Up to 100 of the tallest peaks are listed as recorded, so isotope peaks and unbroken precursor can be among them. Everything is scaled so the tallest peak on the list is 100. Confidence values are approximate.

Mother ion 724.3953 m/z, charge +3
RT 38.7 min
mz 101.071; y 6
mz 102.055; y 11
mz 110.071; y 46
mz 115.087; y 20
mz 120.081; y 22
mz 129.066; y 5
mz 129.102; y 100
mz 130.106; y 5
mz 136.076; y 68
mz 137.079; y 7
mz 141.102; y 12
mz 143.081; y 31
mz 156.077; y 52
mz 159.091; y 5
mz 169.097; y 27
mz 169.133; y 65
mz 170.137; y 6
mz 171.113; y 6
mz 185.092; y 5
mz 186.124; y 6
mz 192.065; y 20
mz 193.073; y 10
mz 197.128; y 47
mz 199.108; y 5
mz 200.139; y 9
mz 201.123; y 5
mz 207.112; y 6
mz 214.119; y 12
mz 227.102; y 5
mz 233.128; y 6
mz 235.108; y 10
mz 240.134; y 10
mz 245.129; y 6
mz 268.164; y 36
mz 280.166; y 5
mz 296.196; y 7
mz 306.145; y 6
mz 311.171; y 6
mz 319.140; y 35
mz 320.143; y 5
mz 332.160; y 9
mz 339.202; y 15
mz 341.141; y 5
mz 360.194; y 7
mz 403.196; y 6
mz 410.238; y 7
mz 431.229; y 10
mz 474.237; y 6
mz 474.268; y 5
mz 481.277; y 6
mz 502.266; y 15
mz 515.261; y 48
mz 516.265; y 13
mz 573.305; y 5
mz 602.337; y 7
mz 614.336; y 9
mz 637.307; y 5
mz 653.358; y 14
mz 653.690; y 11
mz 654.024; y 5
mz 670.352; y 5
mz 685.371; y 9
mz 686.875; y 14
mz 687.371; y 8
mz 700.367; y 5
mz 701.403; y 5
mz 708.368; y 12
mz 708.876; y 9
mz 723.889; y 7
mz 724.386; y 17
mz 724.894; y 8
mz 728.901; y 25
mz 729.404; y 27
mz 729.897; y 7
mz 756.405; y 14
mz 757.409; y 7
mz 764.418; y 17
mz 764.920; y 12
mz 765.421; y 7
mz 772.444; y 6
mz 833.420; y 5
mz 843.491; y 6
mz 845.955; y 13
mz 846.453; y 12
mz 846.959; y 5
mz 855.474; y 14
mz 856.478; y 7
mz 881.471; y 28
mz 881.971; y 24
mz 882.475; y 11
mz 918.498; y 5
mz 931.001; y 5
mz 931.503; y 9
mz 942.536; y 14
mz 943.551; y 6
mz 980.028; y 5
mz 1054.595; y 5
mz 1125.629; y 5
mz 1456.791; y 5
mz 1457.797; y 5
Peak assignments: 110.071 = H immonium | 115.087 = a2+ | 136.076 = Y immonium | 137.079 = Y immonium iso1 | 143.081 = b2+ | 156.077 = y1+ | 186.124 = a3+ | 214.119 = b3+ | 240.134 = internal AAP | 268.164 = internal APV | 296.196 = internal VPV | 306.145 = internal AYA | 311.171 = b4+ | 319.140 = y2+ | 320.143 = y2+ iso1 | 332.160 = internal YAP | 339.202 = internal AAPV | 360.194 = internal PVY | 403.196 = internal AYAP | 410.238 = b5+ | 431.229 = internal PVAY | 474.237 = internal PAYAA | 481.277 = b6+ | 502.266 = internal PVAYA | 515.261 = y4+ | 516.265 = y4+ iso1 | 614.336 = y5+ | 653.358 = y19+++ | 653.690 = y19+++ iso1 | 654.024 = y19+++ iso2 | 685.371 = y6+ | 728.901 = y14++ | 729.404 = y14++ iso1 | 756.405 = y7+ | 757.409 = y7+ iso1 | 764.418 = y15++ | 764.920 = y15++ iso1 | 765.421 = y15++ iso2 | 845.955 = y16++ | 846.453 = y16++ iso1 | 846.959 = y16++ iso2 | 855.474 = y8+ | 856.478 = y8+ iso1 | 881.471 = y17++ | 881.971 = y17++ iso1 | 882.475 = y17++ iso2 | 918.498 = b20-NH3++ | 931.001 = y18++ | 931.503 = y18++ iso1 | 1054.595 = y10+ | 1125.629 = y11+ | 1456.791 = y14+ | 1457.797 = y14+ iso1
Putative peptide: AAAPVAYAPAYAAKVAAVPVYH
Match probability: 0.99
Other possibilities: n/a
Modifications: none | Taxon: Diaphorina citri | Precursor neutral mass: 2170.164 Da | Order taken from the database: P9-Y11, A13-K14, P19-V20

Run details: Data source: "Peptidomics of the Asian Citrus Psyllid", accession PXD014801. Source species: Diaphorina citri. Digestion protocol: none (no protease). The mass spectrometer used for acquisition was Orbitrap Fusion Lumos.